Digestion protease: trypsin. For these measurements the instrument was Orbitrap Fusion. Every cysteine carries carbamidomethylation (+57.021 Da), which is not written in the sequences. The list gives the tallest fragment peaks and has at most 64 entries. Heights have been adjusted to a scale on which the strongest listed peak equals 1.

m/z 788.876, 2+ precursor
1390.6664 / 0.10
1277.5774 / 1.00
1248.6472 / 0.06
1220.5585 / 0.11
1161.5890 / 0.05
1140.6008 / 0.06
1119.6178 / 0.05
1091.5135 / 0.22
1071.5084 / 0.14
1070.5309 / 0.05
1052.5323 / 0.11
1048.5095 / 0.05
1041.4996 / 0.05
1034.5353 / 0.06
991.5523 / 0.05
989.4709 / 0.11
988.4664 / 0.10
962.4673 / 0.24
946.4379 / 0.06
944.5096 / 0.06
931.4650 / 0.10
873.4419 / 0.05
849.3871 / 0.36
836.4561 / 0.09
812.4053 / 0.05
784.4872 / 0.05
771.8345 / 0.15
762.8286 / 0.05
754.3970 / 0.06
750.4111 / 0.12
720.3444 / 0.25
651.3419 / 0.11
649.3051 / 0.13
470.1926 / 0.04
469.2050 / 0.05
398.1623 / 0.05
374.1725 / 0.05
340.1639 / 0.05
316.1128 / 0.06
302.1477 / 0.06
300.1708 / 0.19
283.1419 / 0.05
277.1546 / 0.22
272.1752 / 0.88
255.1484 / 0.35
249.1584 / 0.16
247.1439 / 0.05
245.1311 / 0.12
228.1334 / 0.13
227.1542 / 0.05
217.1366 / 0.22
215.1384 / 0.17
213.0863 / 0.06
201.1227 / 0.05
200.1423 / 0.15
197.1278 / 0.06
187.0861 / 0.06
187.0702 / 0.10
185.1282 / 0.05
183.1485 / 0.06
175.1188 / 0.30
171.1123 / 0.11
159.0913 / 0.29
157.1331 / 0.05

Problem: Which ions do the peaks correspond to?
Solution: imm(W) = 159.09, IG internal = 171.11, y1+ = 175.12, GE internal = 187.07, a2+ = 272.18, b2+ = 300.17, GEE internal = 316.11, y6+ = 649.31, y7+ = 720.34, y8+ = 849.39, y9+ = 962.47, y10+ = 1091.51, y11+ = 1220.56, y12+ = 1277.58, y13+ = 1390.67

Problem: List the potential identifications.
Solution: WIGEEIEAMQGGTR [0.99]

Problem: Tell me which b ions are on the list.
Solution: b2.

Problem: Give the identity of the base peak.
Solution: Ion: y12+. m/z: 1277.5774. Corresponds to the last 12 residues (GEEIEAMQGGTR), charge 1+.

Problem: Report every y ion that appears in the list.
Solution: y1, y6, y7, y8, y9, y10, y11, y12 and y13.

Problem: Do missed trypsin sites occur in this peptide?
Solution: None were missed.